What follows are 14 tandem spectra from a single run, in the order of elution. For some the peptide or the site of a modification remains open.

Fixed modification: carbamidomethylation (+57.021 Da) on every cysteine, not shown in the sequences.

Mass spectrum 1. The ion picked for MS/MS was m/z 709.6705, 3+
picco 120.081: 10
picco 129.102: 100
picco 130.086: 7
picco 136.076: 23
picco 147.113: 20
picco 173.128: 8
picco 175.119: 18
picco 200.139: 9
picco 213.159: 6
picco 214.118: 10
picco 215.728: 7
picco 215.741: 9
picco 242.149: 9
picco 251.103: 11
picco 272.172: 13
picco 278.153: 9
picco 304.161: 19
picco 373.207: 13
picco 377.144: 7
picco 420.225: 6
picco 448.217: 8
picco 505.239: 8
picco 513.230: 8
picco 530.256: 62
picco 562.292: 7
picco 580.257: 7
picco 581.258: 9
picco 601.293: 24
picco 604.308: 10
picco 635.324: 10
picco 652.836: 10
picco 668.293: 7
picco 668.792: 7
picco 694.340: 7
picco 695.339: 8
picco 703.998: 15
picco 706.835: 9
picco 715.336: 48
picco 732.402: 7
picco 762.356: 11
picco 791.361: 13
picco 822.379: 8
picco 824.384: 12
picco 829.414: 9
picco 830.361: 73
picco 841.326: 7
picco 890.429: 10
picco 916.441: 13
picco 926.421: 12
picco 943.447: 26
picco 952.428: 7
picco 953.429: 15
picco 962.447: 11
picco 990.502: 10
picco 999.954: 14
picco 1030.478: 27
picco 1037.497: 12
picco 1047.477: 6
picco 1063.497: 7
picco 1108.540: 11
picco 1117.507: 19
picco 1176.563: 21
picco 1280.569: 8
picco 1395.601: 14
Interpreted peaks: no assignments
ID: no confident match

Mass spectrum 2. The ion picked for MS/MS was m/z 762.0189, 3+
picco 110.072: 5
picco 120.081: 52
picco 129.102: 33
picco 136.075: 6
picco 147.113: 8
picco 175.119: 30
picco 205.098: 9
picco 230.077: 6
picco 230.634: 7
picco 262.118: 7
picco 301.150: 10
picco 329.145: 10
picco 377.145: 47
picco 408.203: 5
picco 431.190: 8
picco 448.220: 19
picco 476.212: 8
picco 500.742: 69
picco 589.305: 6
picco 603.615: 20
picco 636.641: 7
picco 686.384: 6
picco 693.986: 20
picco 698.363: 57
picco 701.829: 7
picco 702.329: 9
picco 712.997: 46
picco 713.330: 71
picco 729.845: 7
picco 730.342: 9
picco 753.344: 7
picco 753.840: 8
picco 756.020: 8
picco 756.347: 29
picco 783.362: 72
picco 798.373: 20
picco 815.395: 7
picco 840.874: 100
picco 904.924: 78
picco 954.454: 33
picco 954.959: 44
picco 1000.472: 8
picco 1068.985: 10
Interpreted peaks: no assignments
ID: no reliable match

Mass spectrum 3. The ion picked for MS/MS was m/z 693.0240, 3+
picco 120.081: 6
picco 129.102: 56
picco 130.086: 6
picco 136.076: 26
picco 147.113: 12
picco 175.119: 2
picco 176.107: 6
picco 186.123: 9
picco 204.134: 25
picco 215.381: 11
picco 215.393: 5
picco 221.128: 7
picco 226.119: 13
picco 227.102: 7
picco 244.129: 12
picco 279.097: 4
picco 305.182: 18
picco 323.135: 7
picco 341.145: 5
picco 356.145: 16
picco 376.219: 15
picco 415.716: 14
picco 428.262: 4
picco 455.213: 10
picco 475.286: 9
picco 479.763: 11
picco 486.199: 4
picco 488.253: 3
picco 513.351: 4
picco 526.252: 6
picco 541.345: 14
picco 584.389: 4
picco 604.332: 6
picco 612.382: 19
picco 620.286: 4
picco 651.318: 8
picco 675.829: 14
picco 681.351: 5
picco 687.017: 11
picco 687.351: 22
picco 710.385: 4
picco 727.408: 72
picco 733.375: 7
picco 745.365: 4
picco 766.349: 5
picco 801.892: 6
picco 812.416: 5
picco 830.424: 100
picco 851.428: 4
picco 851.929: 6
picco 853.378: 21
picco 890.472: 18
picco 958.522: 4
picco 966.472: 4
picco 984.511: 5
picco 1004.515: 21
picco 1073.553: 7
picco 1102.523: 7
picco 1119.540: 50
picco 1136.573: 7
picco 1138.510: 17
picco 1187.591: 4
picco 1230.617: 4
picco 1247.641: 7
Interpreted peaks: b7 727.408, y1-H2O 129.102, imm. Y 136.076, y2 204.134, precursor-NH3^3 687.351, b9 1004.515, b6 612.382, y3 305.182, b8 890.472, int(PED[Methyl]) 356.145, y4 376.219, b5 541.345, y12^2 675.829, int(AAT-H2O) 226.119, int(AAT) 244.129, y1 147.113, precursor-H2O^3 687.017, y2-H2O 186.123, y10 1073.553, b15^2 13C 851.929, y1-NH3 130.086, b7-NH3 710.385, a6 584.389, a5 513.351, b4 428.262, b15^2 851.428, y11 1187.591
ID: RIGTLADYNE[Methyl]KPED[Methyl]AATGK
Confidence in the match: unlikely
Other contenders: RIGTLADYNEKPE[Methyl]D[Methyl]AATGK [unlikely]; RIGTLADYNEK[Methyl]PED[Methyl]AATGK [unlikely]; RIGTLADYNE[Methyl]KPE[Methyl]DAATGK [unlikely]

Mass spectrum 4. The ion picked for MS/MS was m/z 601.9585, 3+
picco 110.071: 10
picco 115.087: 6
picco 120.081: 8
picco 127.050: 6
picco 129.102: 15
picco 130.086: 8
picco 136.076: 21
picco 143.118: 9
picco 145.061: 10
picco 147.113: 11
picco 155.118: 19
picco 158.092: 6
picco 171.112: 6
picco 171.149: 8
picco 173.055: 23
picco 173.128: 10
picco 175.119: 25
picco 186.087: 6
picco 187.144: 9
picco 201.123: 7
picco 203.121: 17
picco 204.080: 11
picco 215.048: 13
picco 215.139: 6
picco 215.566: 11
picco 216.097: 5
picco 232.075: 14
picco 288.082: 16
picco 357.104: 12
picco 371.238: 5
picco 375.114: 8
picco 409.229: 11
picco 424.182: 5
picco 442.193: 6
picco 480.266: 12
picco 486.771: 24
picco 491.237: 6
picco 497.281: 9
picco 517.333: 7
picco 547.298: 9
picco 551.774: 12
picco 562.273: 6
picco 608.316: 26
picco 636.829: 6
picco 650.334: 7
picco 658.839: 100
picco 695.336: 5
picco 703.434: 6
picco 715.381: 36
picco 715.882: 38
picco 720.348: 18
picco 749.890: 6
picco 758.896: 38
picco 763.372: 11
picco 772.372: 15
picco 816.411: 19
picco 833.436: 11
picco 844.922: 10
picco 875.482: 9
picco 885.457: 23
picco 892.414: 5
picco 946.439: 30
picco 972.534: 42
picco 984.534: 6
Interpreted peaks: y12^2 658.839, y14^2 758.896, y13^2 13C 715.882, y13^2 715.381, y9 946.439, y11^2 608.316, y1 175.119, b2 173.055, y15^2 816.411, y7 720.348, b3 288.082, b4-H2O 357.104, y10^2 551.774, y16^2 844.922, int(SL-CO) 173.128, a2 145.061, int(LT-CO) 187.144, b4 375.114, int(SL) 201.123, y14-H2O^2 749.890, y5 562.273, int(LT) 215.139, y4 491.237, y1-NH3 158.092, int(TLR) 371.238
ID: N[Deamidated]GDSLTLRPEGTAGCVR
Confidence in the match: confident
Other contenders: none
PTMs: deamidation on N1
Bond coverage: 12 of 16

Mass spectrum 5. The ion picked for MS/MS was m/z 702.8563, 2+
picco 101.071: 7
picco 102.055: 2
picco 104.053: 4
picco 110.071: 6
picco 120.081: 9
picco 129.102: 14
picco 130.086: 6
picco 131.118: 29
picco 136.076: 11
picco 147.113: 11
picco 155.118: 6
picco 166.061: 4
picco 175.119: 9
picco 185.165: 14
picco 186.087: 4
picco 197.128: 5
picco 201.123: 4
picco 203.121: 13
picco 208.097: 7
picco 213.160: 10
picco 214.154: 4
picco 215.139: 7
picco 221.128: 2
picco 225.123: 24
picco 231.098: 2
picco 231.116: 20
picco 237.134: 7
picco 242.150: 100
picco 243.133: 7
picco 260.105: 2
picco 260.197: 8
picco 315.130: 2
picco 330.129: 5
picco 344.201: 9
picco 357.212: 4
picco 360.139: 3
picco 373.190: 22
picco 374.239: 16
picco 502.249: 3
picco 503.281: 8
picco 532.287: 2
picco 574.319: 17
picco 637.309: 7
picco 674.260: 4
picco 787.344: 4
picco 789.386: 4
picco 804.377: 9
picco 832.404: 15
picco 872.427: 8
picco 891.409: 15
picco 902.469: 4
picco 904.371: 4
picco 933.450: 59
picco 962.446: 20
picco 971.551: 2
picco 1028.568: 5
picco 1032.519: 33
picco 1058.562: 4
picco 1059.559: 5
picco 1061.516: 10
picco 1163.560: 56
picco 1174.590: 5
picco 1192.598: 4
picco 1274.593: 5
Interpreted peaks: no assignments
ID: unassigned

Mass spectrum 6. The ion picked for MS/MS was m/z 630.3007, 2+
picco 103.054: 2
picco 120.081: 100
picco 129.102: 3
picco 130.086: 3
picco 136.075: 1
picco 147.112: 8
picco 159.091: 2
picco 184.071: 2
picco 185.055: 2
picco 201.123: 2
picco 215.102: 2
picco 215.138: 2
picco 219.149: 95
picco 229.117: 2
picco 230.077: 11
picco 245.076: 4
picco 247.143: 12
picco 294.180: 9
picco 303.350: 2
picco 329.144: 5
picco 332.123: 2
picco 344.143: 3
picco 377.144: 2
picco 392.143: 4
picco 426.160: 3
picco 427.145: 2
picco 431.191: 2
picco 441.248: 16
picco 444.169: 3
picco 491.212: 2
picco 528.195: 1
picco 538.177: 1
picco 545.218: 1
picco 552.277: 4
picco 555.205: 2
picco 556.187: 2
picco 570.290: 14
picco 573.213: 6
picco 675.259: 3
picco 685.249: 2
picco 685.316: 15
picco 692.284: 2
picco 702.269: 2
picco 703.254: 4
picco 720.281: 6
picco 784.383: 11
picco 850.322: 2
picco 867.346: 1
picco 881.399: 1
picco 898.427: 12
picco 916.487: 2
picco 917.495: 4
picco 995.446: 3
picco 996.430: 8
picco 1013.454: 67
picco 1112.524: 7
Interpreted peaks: imm. F 120.081, a2 219.149, y8 1013.454, y3 441.248, y5 685.316, y4 570.290, y7 898.427, b2 247.143, y6 784.383, int(N[Deamidated]N) 230.077, y2 294.180, y1 147.112, y8-NH3 996.430, y9 1112.524, int(VN[Deamidated]N) 329.144, int(DEF) 392.143, int(DE) 245.076, y4-H2O 552.277, y1-H2O 129.102, int(N[Deamidated]NVD) 444.169, int(VDE) 344.143, y8-H2O 995.446, y1-NH3 130.086, int(VN[Deamidated]) 215.102, int(VDEF) 491.212, y7-NH3 881.399
ID: FVN[Deamidated]NVDEFFK
Confidence in the match: confident
Other contenders: none
PTMs: deamidation on N3
Bond coverage: 9 of 9

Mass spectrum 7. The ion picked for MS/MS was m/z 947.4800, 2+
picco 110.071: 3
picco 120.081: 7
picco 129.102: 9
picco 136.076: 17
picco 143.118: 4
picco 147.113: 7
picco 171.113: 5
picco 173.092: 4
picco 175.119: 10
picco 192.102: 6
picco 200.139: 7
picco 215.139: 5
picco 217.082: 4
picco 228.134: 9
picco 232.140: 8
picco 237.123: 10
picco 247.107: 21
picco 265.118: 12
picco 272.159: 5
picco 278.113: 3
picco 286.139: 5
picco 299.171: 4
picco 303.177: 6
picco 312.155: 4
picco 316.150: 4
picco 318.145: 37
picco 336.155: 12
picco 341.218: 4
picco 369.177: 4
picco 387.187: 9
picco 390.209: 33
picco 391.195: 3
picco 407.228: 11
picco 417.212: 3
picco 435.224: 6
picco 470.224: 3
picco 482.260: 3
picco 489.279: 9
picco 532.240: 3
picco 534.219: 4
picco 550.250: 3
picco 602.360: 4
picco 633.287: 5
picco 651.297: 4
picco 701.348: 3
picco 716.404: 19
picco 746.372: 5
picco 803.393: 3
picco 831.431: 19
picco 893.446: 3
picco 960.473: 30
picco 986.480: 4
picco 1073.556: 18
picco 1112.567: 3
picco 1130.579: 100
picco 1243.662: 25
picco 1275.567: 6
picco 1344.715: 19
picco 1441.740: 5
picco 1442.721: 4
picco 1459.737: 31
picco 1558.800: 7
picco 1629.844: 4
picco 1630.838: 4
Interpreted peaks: y11 1130.579, b3-H2O 318.145, y14 1459.737, y9 960.473, y12 1243.662, b2-H2O 247.107, y13 1344.715, y8 831.431, y10 1073.556, imm. Y 136.076, b3 336.155, b2 265.118, a4 407.228, a2 237.123, y1 175.119, int(NL) 228.134, int(TAVD) 387.187, y2 232.140, int(NL-CO) 200.139, y15 1558.800, b4 435.224, b6-H2O 633.287, int(TAV) 272.159, int(AV) 171.113, int(TL) 215.139, b7-H2O 746.372, int(AVD) 286.139, int(TA) 173.092, y14-NH3 1442.721, int(AV-CO) 143.118, int(DT) 217.082, y16 13C 1630.838, b6 651.297, int(VDT) 316.150, y16 1629.844, b8-H2O 803.393, b5-H2O 532.240, b5 550.250, b4-H2O 417.212, y11-H2O 1112.567
ID: YTAVDTLGLEGNLVS[Formyl]TGR
Confidence in the match: possible
Other contenders: YTAVDTLGLEGNLVST[Formyl]GR [unlikely]

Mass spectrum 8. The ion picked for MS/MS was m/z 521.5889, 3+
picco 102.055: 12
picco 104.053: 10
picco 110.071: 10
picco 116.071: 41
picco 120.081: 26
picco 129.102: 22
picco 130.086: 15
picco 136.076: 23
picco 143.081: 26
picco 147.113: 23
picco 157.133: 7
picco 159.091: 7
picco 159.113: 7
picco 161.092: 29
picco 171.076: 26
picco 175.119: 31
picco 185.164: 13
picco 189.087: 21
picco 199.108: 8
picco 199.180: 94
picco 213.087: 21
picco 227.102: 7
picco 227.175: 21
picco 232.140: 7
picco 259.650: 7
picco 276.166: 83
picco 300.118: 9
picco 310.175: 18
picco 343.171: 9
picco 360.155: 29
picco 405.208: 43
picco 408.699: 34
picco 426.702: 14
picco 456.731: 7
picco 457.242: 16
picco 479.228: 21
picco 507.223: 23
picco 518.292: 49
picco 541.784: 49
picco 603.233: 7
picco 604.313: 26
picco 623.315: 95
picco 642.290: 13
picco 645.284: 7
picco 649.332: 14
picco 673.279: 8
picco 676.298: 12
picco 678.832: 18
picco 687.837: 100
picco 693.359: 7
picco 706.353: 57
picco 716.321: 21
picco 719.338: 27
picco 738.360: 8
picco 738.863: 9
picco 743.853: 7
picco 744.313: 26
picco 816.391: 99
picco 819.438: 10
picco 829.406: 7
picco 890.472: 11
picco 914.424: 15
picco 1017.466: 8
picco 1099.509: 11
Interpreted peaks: no assignments
ID: unidentified

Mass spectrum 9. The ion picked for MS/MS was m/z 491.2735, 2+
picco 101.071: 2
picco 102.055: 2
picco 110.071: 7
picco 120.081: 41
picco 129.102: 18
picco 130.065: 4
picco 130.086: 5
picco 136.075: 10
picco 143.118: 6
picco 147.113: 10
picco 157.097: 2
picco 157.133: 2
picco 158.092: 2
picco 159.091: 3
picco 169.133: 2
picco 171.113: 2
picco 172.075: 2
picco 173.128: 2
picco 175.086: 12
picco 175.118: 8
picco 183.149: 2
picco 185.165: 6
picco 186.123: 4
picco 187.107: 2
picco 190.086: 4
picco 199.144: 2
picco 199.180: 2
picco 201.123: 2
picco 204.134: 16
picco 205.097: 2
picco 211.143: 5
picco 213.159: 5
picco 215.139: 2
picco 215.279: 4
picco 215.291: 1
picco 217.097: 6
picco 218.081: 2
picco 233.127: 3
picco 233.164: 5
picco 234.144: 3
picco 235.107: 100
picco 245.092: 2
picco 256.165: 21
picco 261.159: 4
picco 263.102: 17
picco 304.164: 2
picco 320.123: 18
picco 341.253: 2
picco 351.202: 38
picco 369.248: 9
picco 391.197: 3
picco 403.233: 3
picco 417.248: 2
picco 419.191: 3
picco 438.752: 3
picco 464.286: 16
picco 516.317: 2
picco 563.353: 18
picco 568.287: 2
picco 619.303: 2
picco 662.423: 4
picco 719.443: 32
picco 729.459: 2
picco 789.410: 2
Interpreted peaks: a2 235.107, imm. F 120.081, y3 351.202, y7 719.443, int(GVV) 256.165, y5 563.353, y1-H2O 129.102, b3 320.123, b2 263.102, y4 464.286, y2 204.134, y1 147.113, int(GVVL) 369.248, int(VL-CO) 185.165, int(LF-CO) 233.164, int(VL) 213.159, y1-NH3 130.086, int(LF) 261.159, y6 662.423, y2-H2O 186.123, int(FGVV) 403.233, a4 391.197, b4 419.191, int(GV) 157.097, int(VLFG) 417.248, b2-H2O 245.092, int(FG) 205.097, int(FGV) 304.164, y2-NH3 187.107, int(VV) 199.144
ID: N[Deamidated]FGVVLFGK
Confidence in the match: confident
Other contenders: none
PTMs: deamidation on N1
Bond coverage: 7 of 8

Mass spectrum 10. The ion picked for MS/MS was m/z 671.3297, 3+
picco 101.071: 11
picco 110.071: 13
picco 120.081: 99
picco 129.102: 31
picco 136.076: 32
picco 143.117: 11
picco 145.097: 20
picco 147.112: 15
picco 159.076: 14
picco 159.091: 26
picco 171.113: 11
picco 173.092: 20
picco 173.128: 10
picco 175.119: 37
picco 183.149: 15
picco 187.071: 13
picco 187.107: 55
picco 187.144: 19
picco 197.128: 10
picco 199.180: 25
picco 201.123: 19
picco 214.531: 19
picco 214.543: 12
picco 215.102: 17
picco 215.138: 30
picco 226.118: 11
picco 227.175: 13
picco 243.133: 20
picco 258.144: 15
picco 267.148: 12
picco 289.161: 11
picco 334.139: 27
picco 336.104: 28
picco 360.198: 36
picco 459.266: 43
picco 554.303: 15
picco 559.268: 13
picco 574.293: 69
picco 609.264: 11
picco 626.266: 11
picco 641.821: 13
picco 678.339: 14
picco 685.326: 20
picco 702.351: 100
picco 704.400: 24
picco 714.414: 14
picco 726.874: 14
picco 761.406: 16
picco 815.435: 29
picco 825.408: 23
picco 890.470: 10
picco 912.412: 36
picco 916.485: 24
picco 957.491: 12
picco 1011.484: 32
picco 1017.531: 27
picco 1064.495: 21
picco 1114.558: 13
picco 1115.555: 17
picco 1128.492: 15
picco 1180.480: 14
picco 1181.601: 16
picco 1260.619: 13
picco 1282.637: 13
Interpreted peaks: y6 702.351, imm. F 120.081, y5 574.293, y4 459.266, y1 175.119, y3 360.198, y7 815.435, b3 334.139, y9 1017.531, y8 916.485, y6-NH3 685.326, a2 159.076, b2 187.071, imm. Q 101.071, y2 289.161, b5 609.264
ID: ADFFQN[Deamidated]GTITTLQDVANR
Confidence in the match: probable
Other contenders: none
PTMs: deamidation on N6
Bond coverage: 12 of 17

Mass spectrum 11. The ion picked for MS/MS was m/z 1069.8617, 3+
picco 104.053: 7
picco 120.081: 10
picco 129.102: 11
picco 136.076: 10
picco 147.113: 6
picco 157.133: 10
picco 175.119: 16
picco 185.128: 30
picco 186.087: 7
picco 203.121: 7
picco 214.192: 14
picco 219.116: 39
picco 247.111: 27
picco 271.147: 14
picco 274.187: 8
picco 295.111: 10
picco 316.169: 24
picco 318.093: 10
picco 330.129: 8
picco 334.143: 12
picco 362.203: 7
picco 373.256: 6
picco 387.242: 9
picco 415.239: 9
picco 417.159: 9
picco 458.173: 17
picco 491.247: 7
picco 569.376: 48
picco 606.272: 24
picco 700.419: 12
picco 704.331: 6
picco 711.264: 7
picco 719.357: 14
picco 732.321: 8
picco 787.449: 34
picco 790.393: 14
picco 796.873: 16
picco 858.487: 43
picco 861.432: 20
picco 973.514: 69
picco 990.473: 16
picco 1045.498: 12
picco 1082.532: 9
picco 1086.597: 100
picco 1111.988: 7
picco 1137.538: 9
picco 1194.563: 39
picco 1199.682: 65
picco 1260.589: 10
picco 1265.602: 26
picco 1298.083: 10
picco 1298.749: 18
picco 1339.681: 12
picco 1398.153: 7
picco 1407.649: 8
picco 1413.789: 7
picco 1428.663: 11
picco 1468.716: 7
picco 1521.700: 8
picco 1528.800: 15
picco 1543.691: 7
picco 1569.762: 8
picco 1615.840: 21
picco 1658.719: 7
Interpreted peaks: y10 1086.597, y9 973.514, y11 1199.682, y5 569.376, y8 858.487, y7 787.449, b2 185.128, b3 316.169, y12 1298.749, y1 175.119, y6 700.419, int(DSD) 318.093, a2 157.133, imm. F 120.081, int(VDSD) 417.159, b4 415.239, a4 387.242, b7 732.321, y2 274.187, y13 1413.789, imm. M 104.053, int(NA) 186.087, a7 704.331, y3 373.256
ID: LAMVDSDK[Formyl]GTTNFNASNDVIIDASMPVVVR
Confidence in the match: unlikely
Other contenders: LAMVDSDKGTTNFNAS[Formyl]NDVIIDASMPVVVR [unlikely]; LAMVDSDKGT[Formyl]TNFNASNDVIIDASMPVVVR [unlikely]; LAMVDSDKGTT[Formyl]NFNASNDVIIDASMPVVVR [unlikely]

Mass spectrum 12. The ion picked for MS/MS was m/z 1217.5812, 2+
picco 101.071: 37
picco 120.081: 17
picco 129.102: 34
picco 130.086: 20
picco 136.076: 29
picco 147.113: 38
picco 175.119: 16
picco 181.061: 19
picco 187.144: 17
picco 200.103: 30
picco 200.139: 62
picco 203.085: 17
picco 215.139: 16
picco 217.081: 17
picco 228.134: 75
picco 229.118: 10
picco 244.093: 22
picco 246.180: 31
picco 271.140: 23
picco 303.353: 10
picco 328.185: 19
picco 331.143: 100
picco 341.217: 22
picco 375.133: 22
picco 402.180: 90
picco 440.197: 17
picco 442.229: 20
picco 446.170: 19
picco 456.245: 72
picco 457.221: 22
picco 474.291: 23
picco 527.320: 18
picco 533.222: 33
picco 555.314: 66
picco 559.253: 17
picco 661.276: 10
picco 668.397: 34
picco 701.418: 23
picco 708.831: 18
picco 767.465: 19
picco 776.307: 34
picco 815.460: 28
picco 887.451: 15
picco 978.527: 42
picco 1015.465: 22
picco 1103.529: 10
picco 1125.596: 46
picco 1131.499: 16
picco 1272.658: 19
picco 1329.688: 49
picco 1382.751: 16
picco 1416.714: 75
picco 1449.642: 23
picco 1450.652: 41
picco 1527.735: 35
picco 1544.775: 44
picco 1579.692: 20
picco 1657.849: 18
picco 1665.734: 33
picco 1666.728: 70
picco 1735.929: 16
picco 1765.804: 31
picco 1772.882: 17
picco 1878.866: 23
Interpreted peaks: b3 331.143, b4 402.180, int(NLDI) 456.245, y11 1329.688, y9 1125.596, y8 978.527, y1 147.113, imm. Q 101.071, y1-H2O 129.102, y2 246.180, imm. Y 136.076, y7 815.460, y6 701.418, int(AQA) 271.140, y4 474.291, y1-NH3 130.086, int(DIV) 328.185, y10 1272.658, b2 203.085, imm. F 120.081
ID: MAQAM[Oxidation]QDIQAGFFYNNLDIVK at M+1
Confidence in the match: probable
Other contenders: none
PTMs: oxidation on M5
Bond coverage: 12 of 20

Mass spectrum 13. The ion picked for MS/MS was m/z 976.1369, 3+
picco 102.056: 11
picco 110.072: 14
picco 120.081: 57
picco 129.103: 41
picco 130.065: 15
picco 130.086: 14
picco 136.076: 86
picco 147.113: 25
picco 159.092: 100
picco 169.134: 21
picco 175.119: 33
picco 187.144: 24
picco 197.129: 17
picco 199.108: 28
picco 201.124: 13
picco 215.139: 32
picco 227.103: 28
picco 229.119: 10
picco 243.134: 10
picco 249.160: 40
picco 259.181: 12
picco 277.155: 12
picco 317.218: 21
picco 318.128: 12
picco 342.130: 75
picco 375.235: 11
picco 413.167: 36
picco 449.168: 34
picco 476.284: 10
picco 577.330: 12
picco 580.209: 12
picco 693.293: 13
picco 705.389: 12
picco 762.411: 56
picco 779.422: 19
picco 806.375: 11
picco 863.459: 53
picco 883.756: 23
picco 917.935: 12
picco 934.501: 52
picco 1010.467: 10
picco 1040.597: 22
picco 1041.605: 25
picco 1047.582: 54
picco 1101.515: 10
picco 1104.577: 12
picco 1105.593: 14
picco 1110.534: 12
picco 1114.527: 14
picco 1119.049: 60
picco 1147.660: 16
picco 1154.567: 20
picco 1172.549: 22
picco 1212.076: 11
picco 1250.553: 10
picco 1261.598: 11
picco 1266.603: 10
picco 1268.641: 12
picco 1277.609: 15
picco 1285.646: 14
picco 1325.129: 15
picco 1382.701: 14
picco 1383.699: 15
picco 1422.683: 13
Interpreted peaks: imm. W 159.092, y7 762.411, y10 1047.582, y8 863.459, y9 934.501, b3 449.168, y1 175.119, b5 693.293, b4 580.209, y6 705.389, y5 577.330, b6 806.375, imm. E 102.056, y3 375.235, y4 476.284
ID: MMWMILQAEEAEDW[Oxidation]VIATGQTTTVR
Confidence in the match: probable
Other contenders: none
PTMs: oxidation on W14
Bond coverage: 13 of 24

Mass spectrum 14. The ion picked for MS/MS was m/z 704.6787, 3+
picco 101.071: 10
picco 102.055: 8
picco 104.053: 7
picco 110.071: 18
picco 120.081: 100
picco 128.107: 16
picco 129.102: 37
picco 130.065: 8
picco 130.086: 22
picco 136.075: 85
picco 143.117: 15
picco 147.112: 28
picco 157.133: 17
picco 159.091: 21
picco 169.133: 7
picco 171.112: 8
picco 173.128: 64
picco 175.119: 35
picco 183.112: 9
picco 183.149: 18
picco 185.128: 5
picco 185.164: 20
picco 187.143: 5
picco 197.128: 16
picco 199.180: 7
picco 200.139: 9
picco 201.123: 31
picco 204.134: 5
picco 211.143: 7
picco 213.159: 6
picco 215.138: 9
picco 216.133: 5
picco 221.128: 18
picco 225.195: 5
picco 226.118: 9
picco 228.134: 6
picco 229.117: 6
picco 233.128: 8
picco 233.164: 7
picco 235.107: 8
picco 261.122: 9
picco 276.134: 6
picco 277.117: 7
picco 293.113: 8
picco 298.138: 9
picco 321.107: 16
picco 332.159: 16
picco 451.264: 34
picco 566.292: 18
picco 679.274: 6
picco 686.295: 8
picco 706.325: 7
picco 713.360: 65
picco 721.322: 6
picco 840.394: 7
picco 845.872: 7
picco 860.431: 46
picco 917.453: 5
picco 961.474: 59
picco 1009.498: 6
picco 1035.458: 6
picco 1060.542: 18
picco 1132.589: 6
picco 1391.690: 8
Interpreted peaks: no assignments
ID: none found

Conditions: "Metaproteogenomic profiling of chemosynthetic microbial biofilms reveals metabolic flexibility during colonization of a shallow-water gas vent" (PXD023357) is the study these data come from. The sample: organism: microbial mat metagenome (Epsilon- and Gammaproteobacteria); material: filamentous microbial biofilm; setting: shallow-water marine gas vent, about 3 m depth; extract: total protein, Laemmli buffer and urea, in-gel trypsin digest; method: label-free nanoLC-MS/MS, C18, Q Exactive HF, data-dependent acquisition. Protease used: trypsin.